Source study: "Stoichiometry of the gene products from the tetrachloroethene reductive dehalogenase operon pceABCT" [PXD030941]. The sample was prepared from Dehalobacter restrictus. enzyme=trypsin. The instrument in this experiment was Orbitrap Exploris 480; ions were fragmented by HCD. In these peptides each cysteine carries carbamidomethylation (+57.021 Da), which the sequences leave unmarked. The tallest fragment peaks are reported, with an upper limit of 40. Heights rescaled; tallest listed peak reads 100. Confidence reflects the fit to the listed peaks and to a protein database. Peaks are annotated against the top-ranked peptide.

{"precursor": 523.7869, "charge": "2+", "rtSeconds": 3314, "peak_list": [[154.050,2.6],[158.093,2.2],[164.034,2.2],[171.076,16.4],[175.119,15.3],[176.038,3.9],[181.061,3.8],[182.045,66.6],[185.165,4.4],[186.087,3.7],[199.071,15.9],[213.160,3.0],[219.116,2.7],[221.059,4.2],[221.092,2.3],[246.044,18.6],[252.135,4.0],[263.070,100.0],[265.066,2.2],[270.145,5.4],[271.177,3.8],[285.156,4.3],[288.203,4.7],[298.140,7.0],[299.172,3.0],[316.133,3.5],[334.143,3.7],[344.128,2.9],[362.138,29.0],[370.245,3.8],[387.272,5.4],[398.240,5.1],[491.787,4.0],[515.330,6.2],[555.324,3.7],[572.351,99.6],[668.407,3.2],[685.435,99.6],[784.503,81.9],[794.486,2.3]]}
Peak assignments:
y1 175.119
y2 288.203
y3 387.272
y4 515.330
y5 572.351
y6 685.435
y7 784.503
b2 263.070
b3 362.138
y1-17 158.093
y2-17 271.177
y3-17 370.245
y5-17 555.324
y6-17 668.407
b2-64 199.071
b3-64 298.140
b3-18 344.128
a3 334.143
precursor-64(2+) 491.787
VI-28 internal 185.165
GQ internal 186.087
VI internal 213.160
GQV internal 285.156
IGQ internal 299.172
VIGQ internal 398.240
Ranking:
1. DM[Oxidation]VIGQVLR - near certain
Mods: oxidation on M2
Calculated mass: 1045.5590 Da
Explained intensity: 79%
From protein: DUF1858 domain-containing protein (GQ588_11425, A0A857DKF1)
Precursor neutral mass: 1045.559 Da